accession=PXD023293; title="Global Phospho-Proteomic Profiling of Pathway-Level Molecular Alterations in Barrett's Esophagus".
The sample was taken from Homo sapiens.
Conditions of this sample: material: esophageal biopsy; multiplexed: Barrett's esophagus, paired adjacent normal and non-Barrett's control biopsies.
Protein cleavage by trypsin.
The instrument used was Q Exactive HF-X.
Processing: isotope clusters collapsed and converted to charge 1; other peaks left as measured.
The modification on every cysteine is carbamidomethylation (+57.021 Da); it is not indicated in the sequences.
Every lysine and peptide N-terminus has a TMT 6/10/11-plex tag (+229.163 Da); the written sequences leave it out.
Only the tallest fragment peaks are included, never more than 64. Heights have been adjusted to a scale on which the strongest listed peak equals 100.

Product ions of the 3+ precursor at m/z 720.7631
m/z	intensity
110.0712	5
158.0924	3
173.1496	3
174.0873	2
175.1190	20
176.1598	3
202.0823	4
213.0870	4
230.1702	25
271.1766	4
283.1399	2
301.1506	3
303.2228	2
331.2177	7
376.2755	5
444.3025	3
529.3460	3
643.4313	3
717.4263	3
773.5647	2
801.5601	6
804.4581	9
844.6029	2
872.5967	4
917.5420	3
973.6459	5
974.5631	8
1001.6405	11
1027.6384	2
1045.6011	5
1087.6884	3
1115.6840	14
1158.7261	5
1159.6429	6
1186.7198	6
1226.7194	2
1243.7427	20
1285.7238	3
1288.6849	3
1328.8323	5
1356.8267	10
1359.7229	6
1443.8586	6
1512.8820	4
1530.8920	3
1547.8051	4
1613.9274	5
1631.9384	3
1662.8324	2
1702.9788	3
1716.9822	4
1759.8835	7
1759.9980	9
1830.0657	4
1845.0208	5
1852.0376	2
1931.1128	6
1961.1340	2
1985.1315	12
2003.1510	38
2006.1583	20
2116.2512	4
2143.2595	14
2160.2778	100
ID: TLKAENAGLSSTAGLLR
P(correct): 99%
Chemical formula: C88[13C]8H168N24[15N]2O29
Precursor mass error: -0.2 ppm
Explained intensity: 69%
Bonds covered: 15 of 16
Precursor neutral mass: 2159.267 Da
Assigned peaks: 2160.2778 is prec, 230.1702 is whole tag, 1243.7427 is b8, 175.1190 is y1, 1115.6840 is b6, 1001.6405 is b5, 1356.8267 is b9, 804.4581 is y8, 1759.9980 is b14, 974.5631 is y10, 331.2177 is b1, 801.5601 is b3, 1159.6429 is y12, 1443.8586 is b10, 1186.7198 is b7, 1359.7229 is y14, 1158.7261 is a7, 973.6459 is a5, 1613.9274 is b12-H2O, 1045.6011 is y11, 1328.8323 is a9, 1830.0657 is y16, 271.1766 is y2-NH3, 1716.9822 is y15, 872.5967 is b4, 1512.8820 is b11-H2O, 717.4263 is y7, 1087.6884 is a6, 444.3025 is b2, 1530.8920 is b11, 1702.9788 is b13, 529.3460 is y5, 1631.9384 is b12, 917.5420 is y9, 158.0924 is y1-NH3, 1288.6849 is y13, 844.6029 is a4, 1226.7194 is b8-NH3, 303.2228 is a1, 773.5647 is a3